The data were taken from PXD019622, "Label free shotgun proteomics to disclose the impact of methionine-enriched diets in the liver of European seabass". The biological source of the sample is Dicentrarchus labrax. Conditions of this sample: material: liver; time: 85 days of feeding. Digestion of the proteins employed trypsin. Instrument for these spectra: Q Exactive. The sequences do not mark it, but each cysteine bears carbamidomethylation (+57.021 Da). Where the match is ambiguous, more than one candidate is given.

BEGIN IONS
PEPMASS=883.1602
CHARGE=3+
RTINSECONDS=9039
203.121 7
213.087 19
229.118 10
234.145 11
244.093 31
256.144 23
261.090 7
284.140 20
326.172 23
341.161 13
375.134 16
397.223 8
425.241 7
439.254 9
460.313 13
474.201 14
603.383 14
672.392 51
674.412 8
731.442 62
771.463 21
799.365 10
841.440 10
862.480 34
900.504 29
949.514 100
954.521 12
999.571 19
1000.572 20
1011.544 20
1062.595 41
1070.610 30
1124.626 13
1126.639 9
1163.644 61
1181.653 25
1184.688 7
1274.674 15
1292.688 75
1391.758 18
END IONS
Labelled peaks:
234.145 → y2
460.313 → y4
672.392 → y6
771.463 → y7
900.504 → y8
999.571 → y9
1070.610 → y10
841.440 → b8
954.521 → b9
1011.544 → b10
1124.626 → b11
1181.653 → b12
1163.644 → b12-H2O
326.172 → internal EVP
341.161 → internal GPW
397.223 → internal PWL
425.241 → internal VEVP
439.254 → internal PDLI
1000.572 → y9 M+1
Candidate: FGLAHLMALGLGPWLAVEVPDLISK
Confidence in the match: 0.99
Modified residues: none
Elemental formula: C126H199N29O31S
Species: Dicentrarchus labrax
Neutral mass: 2646.459 Da
Order not shown by the fragments: F1-A8, P13-L15, P20-D21, S24-K25